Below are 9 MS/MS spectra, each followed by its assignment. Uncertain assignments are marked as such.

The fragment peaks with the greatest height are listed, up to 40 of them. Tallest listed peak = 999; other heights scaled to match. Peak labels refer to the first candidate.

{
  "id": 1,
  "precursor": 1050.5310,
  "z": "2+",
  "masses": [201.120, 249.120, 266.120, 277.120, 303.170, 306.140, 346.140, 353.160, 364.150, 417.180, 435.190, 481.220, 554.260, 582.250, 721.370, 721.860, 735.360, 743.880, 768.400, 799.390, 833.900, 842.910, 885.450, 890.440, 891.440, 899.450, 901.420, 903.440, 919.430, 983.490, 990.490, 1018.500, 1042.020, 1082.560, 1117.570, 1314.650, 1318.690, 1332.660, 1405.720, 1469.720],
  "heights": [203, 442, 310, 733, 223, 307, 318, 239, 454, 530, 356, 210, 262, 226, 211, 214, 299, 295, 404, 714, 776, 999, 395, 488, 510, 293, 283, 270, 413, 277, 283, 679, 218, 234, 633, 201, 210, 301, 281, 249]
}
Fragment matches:
- 249.12: a2
- 277.12: b2
- 303.17: y3
- 346.14: b3-H2O
- 353.16: int(SQH)
- 364.15: b3
- 417.18: b4-H2O
- 435.19: b4
- 554.26: a5
- 582.25: b5
- 735.36: b13^2
- 768.40: y7
- 799.39: b14^2
- 833.90: b15-H2O^2
- 842.91: b15^2
- 890.44: b16-H2O^2
- 891.44: a8
- 899.45: b16^2
- 901.42: b8-H2O
- 919.43: b8
- 983.49: y9
- 1018.50: b9
- 1042.02: p-NH3^2
- 1082.56: y10
- 1117.57: b10
- 1314.65: b12-H2O
- 1318.69: y12
- 1332.66: b12
- 1405.72: y13
- 1469.72: b13
ID: FESAFLSHVVSQHQSLLGN
Chance of being right: 0.99

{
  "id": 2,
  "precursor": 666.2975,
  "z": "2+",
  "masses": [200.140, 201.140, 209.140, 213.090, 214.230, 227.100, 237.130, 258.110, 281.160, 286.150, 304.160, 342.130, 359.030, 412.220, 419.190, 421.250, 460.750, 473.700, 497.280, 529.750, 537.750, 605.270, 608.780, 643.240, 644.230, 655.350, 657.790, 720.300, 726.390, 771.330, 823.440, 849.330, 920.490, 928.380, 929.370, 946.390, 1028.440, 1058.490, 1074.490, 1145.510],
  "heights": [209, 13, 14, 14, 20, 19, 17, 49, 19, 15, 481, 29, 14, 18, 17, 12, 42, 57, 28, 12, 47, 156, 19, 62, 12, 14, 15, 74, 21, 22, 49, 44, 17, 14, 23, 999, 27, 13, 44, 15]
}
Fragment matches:
- 200.14: int(AK)
- 258.11: b3
- 286.15: y2-H2O
- 304.16: y2
- 342.13: int(PED)
- 419.19: y3
- 473.70: y7^2
- 537.75: y8^2
- 605.27: y4
- 608.78: y10^2
- 643.24: int(PEDWD)
- 657.79: p-NH3^2
- 720.30: y5
- 849.33: y6
- 928.38: y7-H2O
- 929.37: y7-NH3
- 946.39: y7
- 1028.44: b9
- 1074.49: y8
- 1145.51: y9
ID: DAAKPEDWDER
Chance of being right: 0.99

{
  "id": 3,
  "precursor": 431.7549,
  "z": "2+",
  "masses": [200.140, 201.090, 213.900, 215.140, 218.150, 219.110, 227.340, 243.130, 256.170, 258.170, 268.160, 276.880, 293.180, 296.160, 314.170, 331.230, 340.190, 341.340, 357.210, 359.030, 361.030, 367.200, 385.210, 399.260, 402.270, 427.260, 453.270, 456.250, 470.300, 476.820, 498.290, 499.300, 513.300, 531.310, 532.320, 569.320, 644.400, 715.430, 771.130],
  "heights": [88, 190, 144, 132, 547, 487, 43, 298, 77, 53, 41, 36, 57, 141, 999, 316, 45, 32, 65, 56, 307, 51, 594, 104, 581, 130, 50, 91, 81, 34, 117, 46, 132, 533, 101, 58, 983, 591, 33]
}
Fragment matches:
- 200.14: y2-H2O
- 218.15: y2
- 219.11: b2
- 243.13: int(IE)
- 296.16: int(AIE-H2O)
- 314.17: int(AIE)
- 331.23: y3
- 402.27: y4
- 513.30: y5-H2O
- 531.31: y5
- 644.40: y6
- 715.43: y7
ID: FAIEALAK
Chance of being right: 0.75
Lower-ranked matches: FALEALAK (0.20)
The sequence fits with Ile and with Leu.

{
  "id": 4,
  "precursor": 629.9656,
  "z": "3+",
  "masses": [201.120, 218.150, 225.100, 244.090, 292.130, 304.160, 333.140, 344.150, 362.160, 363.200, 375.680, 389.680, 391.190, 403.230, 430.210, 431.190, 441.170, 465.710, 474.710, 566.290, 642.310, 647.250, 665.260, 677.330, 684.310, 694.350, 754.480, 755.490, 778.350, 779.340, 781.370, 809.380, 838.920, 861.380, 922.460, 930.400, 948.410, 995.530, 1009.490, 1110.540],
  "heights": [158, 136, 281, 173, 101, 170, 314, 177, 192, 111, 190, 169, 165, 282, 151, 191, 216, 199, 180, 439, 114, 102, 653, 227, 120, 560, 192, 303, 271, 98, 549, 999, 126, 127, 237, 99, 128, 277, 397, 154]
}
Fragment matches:
- 225.10: b2
- 292.13: int(QY)
- 304.16: y2
- 333.14: b6^2
- 344.15: b3-H2O
- 362.16: b3
- 389.68: b7^2
- 403.23: y3
- 431.19: b8-H2O^2
- 441.17: int(HSTD)
- 474.71: b9-H2O^2
- 566.29: y4
- 647.25: b6-H2O
- 665.26: b6
- 677.33: y5-NH3
- 694.35: y5
- 778.35: b7
- 809.38: y6
- 861.38: b8-H2O
- 922.46: y7
- 948.41: b9-H2O
- 1009.49: y8
- 1110.54: y9
ID: SHHSTDITSLDQYVER
Chance of being right: 0.99

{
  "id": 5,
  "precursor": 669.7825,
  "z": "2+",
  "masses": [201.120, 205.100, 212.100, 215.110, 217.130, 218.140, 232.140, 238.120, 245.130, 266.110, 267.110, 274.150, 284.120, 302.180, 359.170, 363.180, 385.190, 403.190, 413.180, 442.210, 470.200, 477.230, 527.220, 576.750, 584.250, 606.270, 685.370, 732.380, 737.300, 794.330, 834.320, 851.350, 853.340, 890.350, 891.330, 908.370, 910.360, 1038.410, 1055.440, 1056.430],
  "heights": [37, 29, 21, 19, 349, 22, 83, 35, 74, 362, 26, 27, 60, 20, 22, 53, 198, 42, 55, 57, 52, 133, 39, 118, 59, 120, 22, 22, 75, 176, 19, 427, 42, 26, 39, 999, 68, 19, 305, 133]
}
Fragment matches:
- 215.11: y2-NH3
- 232.14: y2
- 245.13: int(PF)
- 266.11: b3-H2O
- 284.12: b3
- 359.17: int(GPFG)
- 363.18: y3
- 413.18: b4-H2O
- 470.20: b5-H2O
- 477.23: y4
- 527.22: b6-H2O
- 576.75: y11^2
- 584.25: b7-H2O
- 606.27: y5
- 737.30: y6
- 794.33: y7
- 834.32: y8-NH3
- 851.35: y8
- 890.35: y9-H2O
- 908.37: y9
- 1038.41: y10-NH3
- 1055.44: y10
ID: EGPFGGGMENMGR
Chance of being right: 0.99

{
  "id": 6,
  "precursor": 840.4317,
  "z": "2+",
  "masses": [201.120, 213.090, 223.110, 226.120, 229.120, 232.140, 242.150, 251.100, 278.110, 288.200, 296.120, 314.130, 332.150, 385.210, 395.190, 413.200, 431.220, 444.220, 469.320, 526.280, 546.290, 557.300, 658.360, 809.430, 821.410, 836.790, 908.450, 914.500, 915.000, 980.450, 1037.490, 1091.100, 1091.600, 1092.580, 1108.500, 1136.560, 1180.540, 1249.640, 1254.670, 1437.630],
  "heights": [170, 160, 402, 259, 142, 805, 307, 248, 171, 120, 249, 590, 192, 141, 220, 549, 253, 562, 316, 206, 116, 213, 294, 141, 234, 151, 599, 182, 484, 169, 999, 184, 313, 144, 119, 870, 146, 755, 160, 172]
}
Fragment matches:
- 213.09: b2-H2O
- 229.12: int(VE)
- 232.14: y2
- 314.13: b3-H2O
- 332.15: b3
- 413.20: b4-H2O
- 431.22: b4
- 444.22: y4
- 526.28: b5-H2O
- 557.30: y5
- 658.36: y6
- 821.41: y7
- 908.45: y8
- 1037.49: y9
- 1136.56: y10
- 1249.64: y11
ID: ETTVLVESYTLPDGR
Chance of being right: 0.99

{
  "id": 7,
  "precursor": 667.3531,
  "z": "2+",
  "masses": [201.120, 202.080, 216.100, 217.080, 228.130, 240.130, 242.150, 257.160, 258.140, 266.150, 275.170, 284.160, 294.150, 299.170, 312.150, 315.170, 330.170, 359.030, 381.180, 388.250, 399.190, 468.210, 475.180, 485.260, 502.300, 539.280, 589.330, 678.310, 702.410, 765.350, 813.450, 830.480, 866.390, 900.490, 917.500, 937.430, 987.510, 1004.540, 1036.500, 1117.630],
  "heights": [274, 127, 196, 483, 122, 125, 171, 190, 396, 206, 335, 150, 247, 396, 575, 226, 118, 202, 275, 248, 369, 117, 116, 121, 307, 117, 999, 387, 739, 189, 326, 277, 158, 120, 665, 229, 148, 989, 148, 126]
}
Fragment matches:
- 202.08: int(SN)
- 216.10: int(SQ)
- 217.08: b2
- 242.15: int(QL)
- 257.16: y2-H2O
- 258.14: y2-NH3
- 275.17: y2
- 312.15: b3-H2O
- 330.17: b3
- 388.25: y3
- 399.19: b4-H2O
- 502.30: y4
- 589.33: y5
- 702.41: y6
- 813.45: y7-NH3
- 830.48: y7
- 900.49: y8-NH3
- 917.50: y8
- 987.51: y9-NH3
- 1004.54: y9
- 1117.63: y10
ID: ESLSSQLSNLQK
Chance of being right: 0.99

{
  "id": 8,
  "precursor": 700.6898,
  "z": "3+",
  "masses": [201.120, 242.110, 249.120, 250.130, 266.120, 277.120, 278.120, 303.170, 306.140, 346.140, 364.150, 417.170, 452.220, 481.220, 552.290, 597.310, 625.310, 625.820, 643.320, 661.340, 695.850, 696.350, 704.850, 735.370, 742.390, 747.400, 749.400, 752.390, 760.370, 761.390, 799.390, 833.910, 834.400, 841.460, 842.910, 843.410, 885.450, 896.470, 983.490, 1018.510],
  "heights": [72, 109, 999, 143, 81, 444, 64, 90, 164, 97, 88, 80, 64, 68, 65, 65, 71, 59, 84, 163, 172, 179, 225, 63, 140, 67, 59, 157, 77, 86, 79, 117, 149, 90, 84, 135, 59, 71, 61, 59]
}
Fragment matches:
- 249.12: a2
- 277.12: b2
- 303.17: y3
- 346.14: b3-H2O
- 364.15: b3
- 417.17: b4-H2O
- 481.22: int(SQHQ)
- 735.37: b13^2
- 799.39: b14^2
- 833.91: b15-H2O^2
- 834.40: b15-NH3^2
- 842.91: b15^2
- 843.41: b15^2 13C
- 896.47: y8
- 983.49: y9
- 1018.51: b9
ID: FESAFLSHVVSQHQSLLGN
Chance of being right: 0.99

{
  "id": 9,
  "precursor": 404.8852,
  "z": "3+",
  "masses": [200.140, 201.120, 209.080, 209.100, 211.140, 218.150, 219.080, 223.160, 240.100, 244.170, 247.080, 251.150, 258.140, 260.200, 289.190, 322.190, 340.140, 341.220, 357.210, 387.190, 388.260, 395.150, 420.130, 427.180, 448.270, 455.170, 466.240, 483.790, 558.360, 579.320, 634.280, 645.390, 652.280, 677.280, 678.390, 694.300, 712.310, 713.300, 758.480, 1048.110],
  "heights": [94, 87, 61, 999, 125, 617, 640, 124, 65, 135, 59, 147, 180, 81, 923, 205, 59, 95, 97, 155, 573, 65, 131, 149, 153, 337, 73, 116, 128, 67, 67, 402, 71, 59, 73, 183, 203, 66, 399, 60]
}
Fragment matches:
- 200.14: y2-H2O
- 201.12: y2-NH3
- 218.15: y2
- 219.08: a2
- 251.15: int(HI)
- 289.19: y3
- 322.19: int(AHI)
- 341.22: int(GLVA)
- 388.26: y4
- 448.27: y9^2
- 455.17: b4
- 483.79: y10^2
- 558.36: y6
- 645.39: y7
- 694.30: b7-H2O
- 712.31: b7
- 758.48: y8
ID: DMAHISGLVAAK
Chance of being right: 0.99

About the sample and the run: Sample from Rattus norvegicus. The sample was digested using trypsin. Data acquired on Q Exactive HF-X.